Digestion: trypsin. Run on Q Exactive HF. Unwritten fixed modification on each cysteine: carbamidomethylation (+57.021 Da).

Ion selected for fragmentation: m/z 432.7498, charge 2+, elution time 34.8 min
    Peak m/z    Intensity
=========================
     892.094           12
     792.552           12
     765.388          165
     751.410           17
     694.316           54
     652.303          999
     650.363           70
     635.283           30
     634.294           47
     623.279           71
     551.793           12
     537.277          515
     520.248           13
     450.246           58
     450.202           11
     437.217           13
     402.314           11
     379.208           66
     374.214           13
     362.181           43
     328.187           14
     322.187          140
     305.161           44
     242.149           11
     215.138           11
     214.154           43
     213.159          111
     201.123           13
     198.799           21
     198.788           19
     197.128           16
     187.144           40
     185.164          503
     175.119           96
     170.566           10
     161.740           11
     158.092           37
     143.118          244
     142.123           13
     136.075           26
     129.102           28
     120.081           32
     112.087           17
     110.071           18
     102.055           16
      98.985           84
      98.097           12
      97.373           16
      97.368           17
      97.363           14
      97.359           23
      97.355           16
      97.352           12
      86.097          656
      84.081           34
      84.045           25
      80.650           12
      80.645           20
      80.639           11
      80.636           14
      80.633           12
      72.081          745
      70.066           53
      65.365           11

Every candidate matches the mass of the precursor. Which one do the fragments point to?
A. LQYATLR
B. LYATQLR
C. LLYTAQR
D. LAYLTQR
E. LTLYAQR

Answer: E, LTLYAQR. b and y ions that find a matching peak: 3 for A, 2 for B, 3 for C, 2 for D and 6 for E.

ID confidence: 99%
Fragment assignments:
84.045 → imm(Q-NH3)
86.097 → imm(L/I)
112.087 → imm(R-NH3)
136.075 → imm(Y)
158.092 → y1-NH3
175.119 → y1
187.144 → a2
197.128 → b2-H2O
215.138 → b2
374.214 → y3
520.248 → y4-NH3
537.277 → y4
650.363 → y5
751.410 → y6
Probable co-eluting peptide: VLDSAGFR [z=2] - b2 213.159, y2 322.187, b3 328.187, y3 379.208, y4 450.246, y6 652.303, y7 765.388